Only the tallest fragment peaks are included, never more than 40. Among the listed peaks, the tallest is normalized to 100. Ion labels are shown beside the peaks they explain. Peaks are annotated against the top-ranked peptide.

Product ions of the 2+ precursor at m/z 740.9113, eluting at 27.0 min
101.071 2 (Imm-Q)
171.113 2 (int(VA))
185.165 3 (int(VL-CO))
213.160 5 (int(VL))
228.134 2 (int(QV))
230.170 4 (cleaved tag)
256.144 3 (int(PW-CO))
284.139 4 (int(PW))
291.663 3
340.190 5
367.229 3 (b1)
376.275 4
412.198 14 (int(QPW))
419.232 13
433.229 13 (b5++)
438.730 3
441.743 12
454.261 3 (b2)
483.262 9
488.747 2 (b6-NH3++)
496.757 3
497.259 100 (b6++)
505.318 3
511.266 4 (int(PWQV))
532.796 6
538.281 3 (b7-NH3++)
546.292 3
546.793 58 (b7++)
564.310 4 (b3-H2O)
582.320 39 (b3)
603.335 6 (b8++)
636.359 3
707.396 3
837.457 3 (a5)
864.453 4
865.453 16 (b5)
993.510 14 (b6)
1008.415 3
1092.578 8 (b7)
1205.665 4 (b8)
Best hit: [+229.1629]-HSQPWQVLVAS (0.99)
Modified residues: a TMT 6/10/11-plex tag on the N-terminus
Calculated monoisotopic mass: 1479.8037 Da
Precursor mass error: +2.9 ppm
Explained intensity: 80%
Cleavages seen: 7 of 10
Organism: Homo sapiens
Order not fixed by the main ion series: P4-W5, V9-S11

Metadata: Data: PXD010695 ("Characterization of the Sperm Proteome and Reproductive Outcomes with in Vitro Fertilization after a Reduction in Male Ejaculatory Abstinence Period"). Sample: Homo sapiens. The peptides result from digestion with trypsin. The peptide ions were fragmented by HCD; the mass spectrometer was Orbitrap Fusion.